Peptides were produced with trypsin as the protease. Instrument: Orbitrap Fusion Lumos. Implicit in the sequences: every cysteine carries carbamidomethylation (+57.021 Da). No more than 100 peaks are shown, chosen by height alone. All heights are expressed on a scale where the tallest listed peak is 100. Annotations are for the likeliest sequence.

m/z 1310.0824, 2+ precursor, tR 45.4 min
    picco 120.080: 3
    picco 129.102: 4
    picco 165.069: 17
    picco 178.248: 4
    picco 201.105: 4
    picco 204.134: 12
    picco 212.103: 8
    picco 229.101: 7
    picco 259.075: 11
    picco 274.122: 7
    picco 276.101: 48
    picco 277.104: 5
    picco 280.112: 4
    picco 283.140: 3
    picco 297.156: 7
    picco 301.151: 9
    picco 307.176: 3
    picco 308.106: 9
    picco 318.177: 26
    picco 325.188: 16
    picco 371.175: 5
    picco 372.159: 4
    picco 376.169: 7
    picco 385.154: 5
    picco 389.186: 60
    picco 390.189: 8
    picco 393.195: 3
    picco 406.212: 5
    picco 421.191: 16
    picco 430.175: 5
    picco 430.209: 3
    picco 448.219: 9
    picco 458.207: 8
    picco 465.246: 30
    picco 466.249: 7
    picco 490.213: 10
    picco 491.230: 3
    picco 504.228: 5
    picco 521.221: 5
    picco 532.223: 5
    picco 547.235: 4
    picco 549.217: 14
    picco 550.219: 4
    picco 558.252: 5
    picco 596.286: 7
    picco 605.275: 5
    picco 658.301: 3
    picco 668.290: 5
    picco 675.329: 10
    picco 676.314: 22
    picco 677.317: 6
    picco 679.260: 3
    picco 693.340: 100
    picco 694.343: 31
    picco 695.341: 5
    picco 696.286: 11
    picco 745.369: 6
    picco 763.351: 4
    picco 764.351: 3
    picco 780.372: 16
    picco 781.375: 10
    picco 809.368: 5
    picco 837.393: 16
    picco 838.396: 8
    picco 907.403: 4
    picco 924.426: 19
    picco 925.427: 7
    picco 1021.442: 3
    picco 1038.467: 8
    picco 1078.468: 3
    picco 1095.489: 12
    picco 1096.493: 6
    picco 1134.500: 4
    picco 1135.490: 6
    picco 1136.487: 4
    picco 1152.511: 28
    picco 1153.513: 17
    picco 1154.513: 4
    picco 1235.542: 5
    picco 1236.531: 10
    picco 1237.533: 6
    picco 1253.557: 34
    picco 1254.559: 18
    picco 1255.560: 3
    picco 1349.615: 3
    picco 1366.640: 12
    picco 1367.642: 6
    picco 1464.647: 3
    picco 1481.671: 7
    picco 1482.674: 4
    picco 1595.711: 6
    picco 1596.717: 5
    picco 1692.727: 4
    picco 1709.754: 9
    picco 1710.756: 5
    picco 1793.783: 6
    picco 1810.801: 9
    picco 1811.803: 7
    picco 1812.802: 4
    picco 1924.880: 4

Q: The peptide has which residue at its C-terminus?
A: Lysine, symbol K.

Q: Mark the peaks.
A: immonium F (120.080), y1-H2O (129.102), internal-PM-CO (201.105), y2 (204.134), b2-CH4SO (212.103), internal-PM (229.101), b2-NH3 (259.075), internal-LC (274.122), b2 (276.101), b2 iso1 (277.104), internal-CF-CO (280.112), y3-NH3 (301.151), internal-CF (308.106), y3 (318.177), b3-CH4SO (325.188), b3-H2O (371.175), b3-NH3 (372.159), internal-PMF (376.169), b3 (389.186), b3 iso1 (390.189), internal-LCF (421.191), y4-NH3 (448.219), y4 (465.246), y4 iso1 (466.249), internal-PMFN (490.213), a4 (521.221), internal-PMFNG (547.235), b4 (549.217), b4 iso1 (550.219), y5 (596.286), a5 (668.290), y6-NH3 (676.314), y6-NH3 iso1 (677.317), b5-NH3 (679.260), y6 (693.340), y6 iso1 (694.343), y6 iso2 (695.341), b5 (696.286), b6-CH4SO (745.369), y7-NH3 (763.351), y7-NH3 iso1 (764.351), y7 (780.372), a6 (781.375), b6 (809.368), y8 (837.393), y8 iso1 (838.396), y9-NH3 (907.403), y9 (924.426), y9 iso1 (925.427), y10-NH3 (1021.442), y10 (1038.467), y11-NH3 (1078.468), y11 (1095.489), y11 iso1 (1096.493), y12-H2O (1134.500), y12-NH3 (1135.490), y12-NH3 iso1 (1136.487), y12 (1152.511), y12 iso1 (1153.513), y12 iso2 (1154.513), y13-NH3 (1236.531), y13-NH3 iso1 (1237.533), y13 (1253.557), y13 iso1 (1254.559), y13 iso2 (1255.560), y14-NH3 (1349.615), y15-NH3 (1464.647), y15 (1481.671), y15 iso1 (1482.674), y16 (1595.711), y16 iso1 (1596.717), y17-NH3 (1692.727), y17 (1709.754), y17 iso1 (1710.756), y18-NH3 (1793.783), y18 (1810.801), y18 iso1 (1811.803), y18 iso2 (1812.802)

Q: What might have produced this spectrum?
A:
  M[Oxidation]QLCFLTNNDITGGNSGSPMFNGK (very high, 99%)

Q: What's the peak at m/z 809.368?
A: That peak, m/z 809.368, is b6: the first 6 residues (MQLCFL), charge 1+.